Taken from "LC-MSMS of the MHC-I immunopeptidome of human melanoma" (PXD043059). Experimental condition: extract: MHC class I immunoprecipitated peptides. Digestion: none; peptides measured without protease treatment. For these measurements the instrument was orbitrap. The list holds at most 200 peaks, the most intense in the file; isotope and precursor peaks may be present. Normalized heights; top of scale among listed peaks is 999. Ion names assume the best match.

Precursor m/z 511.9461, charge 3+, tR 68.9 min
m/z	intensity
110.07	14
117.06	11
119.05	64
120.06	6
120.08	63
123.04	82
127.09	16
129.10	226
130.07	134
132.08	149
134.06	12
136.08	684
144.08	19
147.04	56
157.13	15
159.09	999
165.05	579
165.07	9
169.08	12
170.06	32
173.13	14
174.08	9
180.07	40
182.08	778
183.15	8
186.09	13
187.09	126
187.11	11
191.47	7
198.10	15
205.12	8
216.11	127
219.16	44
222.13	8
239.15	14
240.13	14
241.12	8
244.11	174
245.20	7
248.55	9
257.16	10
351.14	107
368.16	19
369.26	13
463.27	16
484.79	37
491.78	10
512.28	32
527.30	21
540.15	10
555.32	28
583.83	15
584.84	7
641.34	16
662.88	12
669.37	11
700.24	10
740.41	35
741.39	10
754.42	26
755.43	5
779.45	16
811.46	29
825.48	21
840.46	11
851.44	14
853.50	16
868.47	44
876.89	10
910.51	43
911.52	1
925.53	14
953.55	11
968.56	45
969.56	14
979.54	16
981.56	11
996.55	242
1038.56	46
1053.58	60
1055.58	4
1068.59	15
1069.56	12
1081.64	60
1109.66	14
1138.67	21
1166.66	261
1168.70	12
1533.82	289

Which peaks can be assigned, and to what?
182.08: y1 +Y, 368.16: y2 +W, 257.16: b2 +KQ, 811.46: b7, 925.53: b8 +N, 463.27: b8++, 996.55: b9 +A, 1109.66: b10 +I, 555.32: b10++, 1166.66: b11 +G, 583.83: b11++, 239.15: b2-H2O, 240.13: b2-NH3, 120.08: b2-H2O++, 979.54: b9-NH3, 968.56: a9, 1081.64: a10, 1138.67: a11, 1533.82: prec, 186.09: internal NA, 216.11: internal GW-CO, 244.11: internal GW, 136.08: Imm-Y, 159.09: Imm-W

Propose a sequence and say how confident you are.
1. KQVGRLENAIGWY 99%

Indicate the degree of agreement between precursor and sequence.
m/z calculated: 511.9439. Resulting error: +4.2 ppm.

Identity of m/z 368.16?
The ion y2 gives the peak at m/z 368.16; it corresponds to the last 2 residues (WY), charge 1+.